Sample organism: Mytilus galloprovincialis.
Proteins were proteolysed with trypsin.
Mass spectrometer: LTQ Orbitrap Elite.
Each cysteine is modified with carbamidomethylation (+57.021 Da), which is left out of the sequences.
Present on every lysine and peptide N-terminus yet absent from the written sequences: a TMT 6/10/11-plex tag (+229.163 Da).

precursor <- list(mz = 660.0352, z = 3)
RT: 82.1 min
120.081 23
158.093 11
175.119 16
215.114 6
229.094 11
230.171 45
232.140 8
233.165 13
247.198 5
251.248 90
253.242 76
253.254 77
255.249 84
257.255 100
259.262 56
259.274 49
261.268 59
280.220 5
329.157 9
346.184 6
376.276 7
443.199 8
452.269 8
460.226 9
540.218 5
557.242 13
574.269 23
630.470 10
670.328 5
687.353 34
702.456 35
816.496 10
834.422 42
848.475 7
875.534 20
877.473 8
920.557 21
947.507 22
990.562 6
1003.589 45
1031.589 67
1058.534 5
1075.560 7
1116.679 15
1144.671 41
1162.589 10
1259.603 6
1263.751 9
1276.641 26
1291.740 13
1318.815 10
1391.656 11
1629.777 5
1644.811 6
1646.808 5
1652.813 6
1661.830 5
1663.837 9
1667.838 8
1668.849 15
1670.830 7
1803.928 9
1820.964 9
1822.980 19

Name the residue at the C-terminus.
Arginine, R.

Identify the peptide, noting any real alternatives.
* KDNSQLFINNNGR 99%

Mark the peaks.
imm F: 120.081
y1-17: 158.093
y1: 175.119
y2-17: 215.114
tag ion: 230.171
y2: 232.140
y3-17: 329.157
y3: 346.184
y4-17: 443.199
b4^2+: 452.269
y4: 460.226
y5-17: 557.242
y5: 574.269
y6-17: 670.328
y6: 687.353
b2: 702.456
b3: 816.496
y7: 834.422
y8: 947.507
a5: 1003.589
b5: 1031.589
y9-17: 1058.534
y9: 1075.560
a6: 1116.679
b6: 1144.671
y10: 1162.589
y11-17: 1259.603
a7: 1263.751
y11: 1276.641
b7: 1291.740
y12: 1391.656

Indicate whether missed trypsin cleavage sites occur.
The count is 1, after K1.